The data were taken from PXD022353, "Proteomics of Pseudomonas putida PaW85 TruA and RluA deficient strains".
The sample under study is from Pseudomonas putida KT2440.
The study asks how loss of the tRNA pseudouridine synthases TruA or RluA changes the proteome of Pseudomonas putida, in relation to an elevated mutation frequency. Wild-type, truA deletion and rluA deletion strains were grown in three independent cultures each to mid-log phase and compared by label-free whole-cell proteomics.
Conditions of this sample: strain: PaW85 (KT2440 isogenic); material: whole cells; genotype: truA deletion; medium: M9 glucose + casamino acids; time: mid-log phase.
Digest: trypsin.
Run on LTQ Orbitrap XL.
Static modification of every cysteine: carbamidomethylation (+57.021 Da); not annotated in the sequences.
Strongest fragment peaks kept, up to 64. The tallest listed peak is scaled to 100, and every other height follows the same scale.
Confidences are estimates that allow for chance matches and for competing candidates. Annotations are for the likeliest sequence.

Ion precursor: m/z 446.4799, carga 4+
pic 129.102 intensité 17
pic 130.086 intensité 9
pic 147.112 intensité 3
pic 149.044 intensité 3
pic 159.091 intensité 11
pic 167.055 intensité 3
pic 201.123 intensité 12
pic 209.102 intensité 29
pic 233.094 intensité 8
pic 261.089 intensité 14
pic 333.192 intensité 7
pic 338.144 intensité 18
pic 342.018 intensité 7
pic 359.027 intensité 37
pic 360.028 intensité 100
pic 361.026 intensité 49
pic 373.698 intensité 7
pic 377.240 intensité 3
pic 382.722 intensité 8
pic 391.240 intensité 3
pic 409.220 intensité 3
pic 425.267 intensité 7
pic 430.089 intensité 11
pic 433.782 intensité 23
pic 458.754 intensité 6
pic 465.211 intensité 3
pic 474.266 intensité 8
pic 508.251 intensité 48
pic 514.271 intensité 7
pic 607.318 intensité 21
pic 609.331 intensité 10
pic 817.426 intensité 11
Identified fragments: y(1) 147.112; y(2) 333.192; y(4) 609.331; y(5)++ 373.698; y(6) 817.426; y(6)++ 409.220; y(7)++ 458.754; b(2) 209.102; b(3) 338.144; b(5) 508.251; b(6) 607.318; y(1)-H2O 129.102; y(1)-NH3 130.086; y(8)-H2O++ 514.271; W immonium 159.091
Proposed peptide: AHELGVMEVAHYLWK (prob. 0.99)
Chemical formula: C83H123N21O21S; Monoisotopic mass: 1781.8923 Da; Bond coverage: 10 of 14; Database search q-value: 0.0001; Taxon: Pseudomonas putida; Neutral mass: 1781.890 Da; Residues whose order the peaks leave open: A1-H2, L4-G5, M7-E8, Y12-L13